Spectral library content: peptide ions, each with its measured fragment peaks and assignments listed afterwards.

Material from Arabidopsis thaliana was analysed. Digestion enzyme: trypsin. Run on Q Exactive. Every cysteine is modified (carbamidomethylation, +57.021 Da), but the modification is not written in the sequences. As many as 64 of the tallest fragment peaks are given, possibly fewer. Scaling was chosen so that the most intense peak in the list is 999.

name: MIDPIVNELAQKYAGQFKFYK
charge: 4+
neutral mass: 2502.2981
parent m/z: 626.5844
Peak m/z     abundance    Ion
310.183      63
326.180      125
457.255      93
536.799      83           y18^4+
553.301      50           int(PIVNE)
568.280      99
576.302      35           y9^2+
585.342      59           y4
608.323      21
640.348      104          y10^2+
645.342      41           y16^3+
667.347      61
669.357      23           b6
679.358      24
695.364      110
704.376      49           y11^2+
709.716      28
715.391      305          y18^3+
732.409      69           y5
739.895      224          y12^2+
748.398      23
754.398      24
771.389      21
796.436      232          y13^2+
842.426      82
847.434      31
851.947      90           y14-H2O^2+
860.960      170          y14^2+
865.477      22
894.455      63
900.471      26           y7-NH3
908.978      43           y15-H2O^2+
909.468      125          y15-NH3^2+
917.983      882          y15^2+
928.486      29
959.002      116          y16-NH3^2+
967.515      999          y16^2+
973.002      66
988.528      295          y8
1005.496     46
1024.056     311
1072.578     130          y18^2+
1151.594     549          y9
1279.691     254          y10
1407.750     141          y11
1478.795     181          y12
Match confidence: near certain, 99%

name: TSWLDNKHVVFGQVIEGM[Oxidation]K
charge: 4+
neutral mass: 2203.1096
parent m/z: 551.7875
Peak m/z     abundance    Ion
344.192      154
351.176      289          y3
357.158      192          b3-H2O
375.167      129          b3
398.207      361
416.213      452          y4-CH4SO
462.201      226          y4-H2O
480.216      758          y4
488.253      77           b4
491.740      231          b8^2+
529.297      531          y5-CH4SO
541.276      330          b9^2+
546.303      250
570.311      90
576.815      102
590.810      339          b10^2+
593.299      730          y5
598.811      89
607.330      151
628.370      185          y6-CH4SO
640.333      68
645.371      737
650.349      134
654.334      93
662.842      270
664.350      208          b11^2+
683.345      98
692.364      443          y6
701.371      814
706.867      108
734.382      73
742.891      154
748.376      152          b13-NH3^2+
756.891      849          b13^2+
758.459      585
776.389      81
783.913      156
792.419      139          y14-H2O^2+
797.914      84           b14-NH3^2+
806.428      252          b14^2+
840.446      61
871.543      999
893.472      72
897.458      75
910.493      70
914.490      74
953.524      70
964.467      301          b8-H2O
982.481      63           b8
992.539      128
1002.584     127
1008.510     132          y17^2+
1010.554     76
1025.523     408
1079.569     75
1081.549     294          b9
1121.582     77
1124.591     129
1138.606     355
1180.618     389          b10
1196.629     64
1237.681     120
1324.690     110
1384.703     79           b12
Match confidence: near certain, 99%

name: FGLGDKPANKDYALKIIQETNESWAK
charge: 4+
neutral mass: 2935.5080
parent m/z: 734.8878
Peak m/z     abundance    Ion
404.242      132
491.270      229          y4
515.259      77
526.263      77           int(PANKD)
538.247      73           y9-NH3^2+
558.277      61
572.298      221          b11^2+
591.309      54
606.349      114
618.324      106          b6
620.302      52           y5
628.334      50
658.899      48
672.870      66
680.367      86
684.117      83
689.351      177          b13^2+
693.867      146
698.367      235          b7-NH3
707.895      279
711.385      110
723.886      202          y12^2+
730.624      380          precursor-NH3^4+
736.898      71           b14-H2O^2+
745.898      160          b14^2+
757.391      66
762.455      766
764.938      111
773.732      280          y20^3+
777.399      84
780.426      84           y13^2+
786.419      123          b8
792.943      178
809.927      178          b15^2+
815.946      202          y14^2+
816.444      383          y21^3+
828.431      289
835.396      517          y7
866.475      289          b16^2+
868.441      67
871.392      137
873.790      865          y23^3+
881.473      90
897.480      359          y15^2+
900.468      186          b9
906.475      134
911.479      487          y24^3+
925.145      70
930.493      826          y25^3+
942.415      99
946.450      151          y8-H2O
948.419      86
954.990      499          y16^2+
964.444      554          y8
1001.543     113
1019.546     103
1055.509     165
1075.481     319          y9-NH3
1092.503     932          y9
1149.629     203
1160.109     804          y20^2+
1173.590     187
1205.591     999          y10
1318.677     829          y11
Match confidence: near certain, 99%